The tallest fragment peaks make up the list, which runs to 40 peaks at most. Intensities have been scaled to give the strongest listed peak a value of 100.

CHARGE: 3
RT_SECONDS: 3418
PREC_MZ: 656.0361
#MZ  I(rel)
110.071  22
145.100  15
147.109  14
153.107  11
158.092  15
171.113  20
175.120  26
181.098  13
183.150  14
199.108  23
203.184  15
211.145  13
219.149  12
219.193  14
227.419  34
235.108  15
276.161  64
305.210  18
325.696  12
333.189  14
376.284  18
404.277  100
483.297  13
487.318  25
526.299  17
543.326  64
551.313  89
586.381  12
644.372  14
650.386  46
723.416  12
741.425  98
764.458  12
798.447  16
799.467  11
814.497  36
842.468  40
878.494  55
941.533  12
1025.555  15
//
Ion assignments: 175.120 y1, 333.189 y3, 543.326 y5, 644.372 y6, 741.425 y7, 842.468 y8, 941.533 y9, 404.277 b1, 551.313 b2, 650.386 b3, 878.494 b5, 1025.555 b6, 158.092 y1-NH3, 526.299 y5-NH3, 723.416 y7-H2O, 487.318 b2-CH4SO, 814.497 b5-CH4SO, 376.284 a1, 171.113 internal LG, 181.098 internal TP-H2O, 183.150 internal PL-CO, 199.108 internal TP, 211.145 internal PL, 305.210 whole tag
Potential peptides:
- [iTRAQ8plex]-VM[Oxidation]VLDFVTPTPLGTR - 0.99
Modified residues: an iTRAQ 8-plex tag on the N-terminus and oxidation on M2 | Molecular formula: C82[13C]7H148N21[15N]O25S | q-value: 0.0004

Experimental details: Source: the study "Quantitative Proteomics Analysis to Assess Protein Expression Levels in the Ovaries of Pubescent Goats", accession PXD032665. Organism: Capra hircus. Sample details: strain: Anhui white goat; material: ovary; itraq mix: prepubertal and pubertal ovaries. Proteolysis: trypsin. Analysis was carried out on Q Exactive HF.